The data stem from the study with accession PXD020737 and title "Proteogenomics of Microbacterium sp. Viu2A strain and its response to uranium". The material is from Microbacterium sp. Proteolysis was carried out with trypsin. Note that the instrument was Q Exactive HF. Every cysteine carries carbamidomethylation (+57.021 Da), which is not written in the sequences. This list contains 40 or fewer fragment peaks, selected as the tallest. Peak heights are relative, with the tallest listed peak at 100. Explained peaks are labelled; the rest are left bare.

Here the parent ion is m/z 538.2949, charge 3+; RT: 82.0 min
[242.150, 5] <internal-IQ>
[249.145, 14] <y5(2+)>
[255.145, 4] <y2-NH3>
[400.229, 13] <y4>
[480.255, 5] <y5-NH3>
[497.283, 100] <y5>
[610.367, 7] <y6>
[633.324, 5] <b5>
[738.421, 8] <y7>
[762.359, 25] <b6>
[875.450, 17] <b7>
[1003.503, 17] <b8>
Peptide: KLDFEEIQIPAGPR (high, 90%)
Mods: none | Molecular formula: C73H117N19O22 | Monoisotopic mass: 1611.8621 Da | Share of listed intensity explained: 100% | Bonds covered: 6 of 13 | Protein: Energy-dependent translational throttle protein EttA (ettA, A0ACD4B1E5) | Observed mass: 1611.863 Da